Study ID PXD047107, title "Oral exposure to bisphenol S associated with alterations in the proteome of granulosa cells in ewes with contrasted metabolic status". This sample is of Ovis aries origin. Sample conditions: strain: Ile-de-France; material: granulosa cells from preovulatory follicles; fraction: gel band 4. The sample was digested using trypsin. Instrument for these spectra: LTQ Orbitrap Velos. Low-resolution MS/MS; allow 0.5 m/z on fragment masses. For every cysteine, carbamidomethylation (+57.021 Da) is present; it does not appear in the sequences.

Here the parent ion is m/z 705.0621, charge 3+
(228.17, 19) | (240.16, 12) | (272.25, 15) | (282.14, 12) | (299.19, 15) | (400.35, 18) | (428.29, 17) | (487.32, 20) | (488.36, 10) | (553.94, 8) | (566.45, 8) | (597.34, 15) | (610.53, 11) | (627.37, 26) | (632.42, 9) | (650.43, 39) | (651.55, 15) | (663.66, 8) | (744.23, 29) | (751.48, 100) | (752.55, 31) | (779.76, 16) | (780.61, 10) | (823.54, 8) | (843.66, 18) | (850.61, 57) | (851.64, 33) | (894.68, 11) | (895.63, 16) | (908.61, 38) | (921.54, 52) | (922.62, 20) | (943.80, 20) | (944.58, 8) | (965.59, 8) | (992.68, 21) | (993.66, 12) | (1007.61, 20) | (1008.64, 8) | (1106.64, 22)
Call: NLAEKAPALVNAAVTYSKPR
Confidence: secure, 99%
Molecular formula: C94H157N27O28
Precursor error: -2.2 ppm
Observed mass: 2112.164 Da
Residues whose order the peaks leave open: N1-L2, P7-L9, P19-R20
Interpreted peaks:
(228.17, 19) [b2+] | (240.16, 12) [unassigned] | (272.25, 15) [y2+] | (282.14, 12) [b3-NH3+] | (299.19, 15) [b3+] | (400.35, 18) [y3+] | (428.29, 17) [b4+] | (487.32, 20) [y4+] | (488.36, 10) [unassigned] | (553.94, 8) [y10++] | (566.45, 8) [unassigned] | (597.34, 15) [b12++] | (610.53, 11) [unassigned] | (627.37, 26) [b6+] | (632.42, 9) [b13++ or y5-H2O+] | (650.43, 39) [y5+] | (651.55, 15) [y5+ isotope] | (663.66, 8) [unassigned] | (744.23, 29) [y14++] | (751.48, 100) [y6+] | (752.55, 31) [y6+ isotope] | (779.76, 16) [y15++] | (780.61, 10) [unassigned] | (823.54, 8) [unassigned] | (843.66, 18) [y16++] | (850.61, 57) [y7+] | (851.64, 33) [y7+ isotope] | (894.68, 11) [unassigned] | (895.63, 16) [unassigned] | (908.61, 38) [b9+] | (921.54, 52) [y8+] | (922.62, 20) [y8+ isotope] | (943.80, 20) [y18++] | (944.58, 8) [unassigned] | (965.59, 8) [unassigned] | (992.68, 21) [y9+] | (993.66, 12) [y9+ isotope] | (1007.61, 20) [b10+] | (1008.64, 8) [b10+ isotope] | (1106.64, 22) [y10+]